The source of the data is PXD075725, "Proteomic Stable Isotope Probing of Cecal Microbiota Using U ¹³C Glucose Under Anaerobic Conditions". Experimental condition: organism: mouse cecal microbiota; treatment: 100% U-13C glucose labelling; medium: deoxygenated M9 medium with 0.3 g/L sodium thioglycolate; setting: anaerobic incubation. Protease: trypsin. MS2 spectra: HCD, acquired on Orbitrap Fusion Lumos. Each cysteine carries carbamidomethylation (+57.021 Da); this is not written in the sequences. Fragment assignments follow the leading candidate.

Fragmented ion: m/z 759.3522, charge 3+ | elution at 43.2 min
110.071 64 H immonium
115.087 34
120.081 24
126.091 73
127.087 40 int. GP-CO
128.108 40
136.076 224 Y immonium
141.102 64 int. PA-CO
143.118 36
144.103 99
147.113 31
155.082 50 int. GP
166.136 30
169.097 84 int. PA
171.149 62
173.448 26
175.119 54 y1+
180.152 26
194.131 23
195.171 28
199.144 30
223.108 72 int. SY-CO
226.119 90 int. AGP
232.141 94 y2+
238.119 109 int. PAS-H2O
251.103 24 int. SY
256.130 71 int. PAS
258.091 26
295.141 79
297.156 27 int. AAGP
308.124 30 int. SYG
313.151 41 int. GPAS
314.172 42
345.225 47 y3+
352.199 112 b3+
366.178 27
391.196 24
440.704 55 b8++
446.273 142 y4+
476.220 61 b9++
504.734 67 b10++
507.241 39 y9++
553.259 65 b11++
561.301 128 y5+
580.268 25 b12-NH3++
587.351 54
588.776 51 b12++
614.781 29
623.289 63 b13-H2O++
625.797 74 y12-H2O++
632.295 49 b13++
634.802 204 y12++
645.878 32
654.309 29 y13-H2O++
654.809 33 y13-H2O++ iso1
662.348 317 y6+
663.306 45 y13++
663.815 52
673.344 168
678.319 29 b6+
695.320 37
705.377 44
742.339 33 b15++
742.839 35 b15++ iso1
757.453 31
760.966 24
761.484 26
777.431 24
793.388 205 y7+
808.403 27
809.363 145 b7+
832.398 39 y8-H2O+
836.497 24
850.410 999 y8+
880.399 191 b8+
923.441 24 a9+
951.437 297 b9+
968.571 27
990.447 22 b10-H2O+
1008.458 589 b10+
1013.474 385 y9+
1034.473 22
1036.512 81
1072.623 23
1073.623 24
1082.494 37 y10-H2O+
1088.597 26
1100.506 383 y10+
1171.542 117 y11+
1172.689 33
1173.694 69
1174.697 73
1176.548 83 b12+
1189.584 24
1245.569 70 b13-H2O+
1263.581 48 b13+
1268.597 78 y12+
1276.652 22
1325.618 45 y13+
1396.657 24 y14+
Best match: TLHPDNMAAGPASYGMTDTLGR [0.99]
Mods: none; Elemental formula: C95H150N28O33S2; Calculated monoisotopic mass: 2275.0362 Da; Cleavages seen: 17 of 21; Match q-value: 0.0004; Stretches of unproven order: T1-H3, P4-N6